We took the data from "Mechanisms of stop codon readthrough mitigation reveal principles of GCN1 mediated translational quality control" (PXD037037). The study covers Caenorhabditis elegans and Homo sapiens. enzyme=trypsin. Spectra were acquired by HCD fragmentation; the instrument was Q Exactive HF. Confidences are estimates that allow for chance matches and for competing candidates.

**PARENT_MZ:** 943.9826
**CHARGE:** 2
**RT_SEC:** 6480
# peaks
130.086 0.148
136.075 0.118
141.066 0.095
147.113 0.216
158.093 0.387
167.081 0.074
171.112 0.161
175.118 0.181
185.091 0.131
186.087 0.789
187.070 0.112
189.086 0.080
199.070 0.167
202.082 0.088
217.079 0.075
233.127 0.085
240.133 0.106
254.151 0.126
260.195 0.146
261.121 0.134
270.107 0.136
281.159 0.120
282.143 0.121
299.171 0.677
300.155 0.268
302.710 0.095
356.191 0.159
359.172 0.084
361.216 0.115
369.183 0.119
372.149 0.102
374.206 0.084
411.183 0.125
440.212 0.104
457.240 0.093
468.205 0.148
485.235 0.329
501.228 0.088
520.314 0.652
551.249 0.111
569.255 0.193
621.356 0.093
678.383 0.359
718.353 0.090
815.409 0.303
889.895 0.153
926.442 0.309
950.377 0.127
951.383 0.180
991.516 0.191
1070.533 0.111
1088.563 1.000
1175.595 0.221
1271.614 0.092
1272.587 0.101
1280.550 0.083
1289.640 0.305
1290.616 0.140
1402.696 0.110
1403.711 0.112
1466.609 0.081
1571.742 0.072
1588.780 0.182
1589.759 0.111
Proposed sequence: NAIGEINSPPTDGTPYLK
Probability correct: 0.99
Mods: none; Elemental formula: C83H131N21O29; Share of listed intensity explained: 67%; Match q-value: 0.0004
Peak annotations: y1 147.11, y2 260.20, y4 520.31, y5 621.36, y6 678.38, y9 991.52, y10 1088.56, y11 1175.60, y12 1289.64, y15 1588.78, b2 186.09, b3 299.17, b4 356.19, b5 485.24, y1-NH3 130.09, y12-H2O 1271.61, y15-NH3 1571.74, b3-H2O 281.16, b3-NH3 282.14, b5-NH3 468.21, a2 158.09, a5 457.24, int(SP-H2O) 167.08, int(IG) 171.11, int(SP) 185.09, int(GE) 187.07, int(NS) 202.08, int(PY-CO) 233.13, int(PY) 261.12, int(IGE) 300.16, int(PYL) 374.21, int(PPTDGT) 569.26, imm. Y 136.08